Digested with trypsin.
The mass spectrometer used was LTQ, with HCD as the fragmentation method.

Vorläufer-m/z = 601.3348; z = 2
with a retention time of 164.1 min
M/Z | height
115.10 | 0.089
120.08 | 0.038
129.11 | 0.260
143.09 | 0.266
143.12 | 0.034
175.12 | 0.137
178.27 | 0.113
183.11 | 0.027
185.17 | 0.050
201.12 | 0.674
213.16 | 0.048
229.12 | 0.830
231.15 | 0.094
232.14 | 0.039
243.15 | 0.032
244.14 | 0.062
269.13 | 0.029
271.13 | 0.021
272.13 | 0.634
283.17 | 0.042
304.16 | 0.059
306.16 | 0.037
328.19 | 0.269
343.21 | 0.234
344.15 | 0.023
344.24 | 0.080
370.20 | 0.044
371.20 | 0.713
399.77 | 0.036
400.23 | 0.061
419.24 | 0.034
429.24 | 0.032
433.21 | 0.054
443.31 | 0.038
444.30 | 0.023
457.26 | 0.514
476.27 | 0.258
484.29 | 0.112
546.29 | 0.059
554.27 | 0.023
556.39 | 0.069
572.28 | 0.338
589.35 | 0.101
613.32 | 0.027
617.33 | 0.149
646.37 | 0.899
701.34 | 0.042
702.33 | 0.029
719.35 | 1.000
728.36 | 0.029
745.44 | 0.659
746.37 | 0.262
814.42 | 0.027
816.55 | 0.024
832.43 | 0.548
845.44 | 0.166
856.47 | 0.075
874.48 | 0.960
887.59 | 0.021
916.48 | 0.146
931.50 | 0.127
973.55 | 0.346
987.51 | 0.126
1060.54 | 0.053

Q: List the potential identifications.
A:
  DLVEVGIGLMR | 99%

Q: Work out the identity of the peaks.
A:
874.48: y8
646.37: y6
229.12: b2
201.12: a2
745.44: y7
973.55: y9
328.19: b3
476.27: y4
175.12: y1
589.35: y5
856.47: y8-H2O
185.17: internal LV-CO
213.16: internal LV
306.16: y2
419.24: y3
429.24: y8-NH3^2+
613.32: b6

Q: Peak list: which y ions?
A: y1, y2, y3, y4, y5, y6, y7, y8 and y9.

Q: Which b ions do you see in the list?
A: b2, b3 and b6.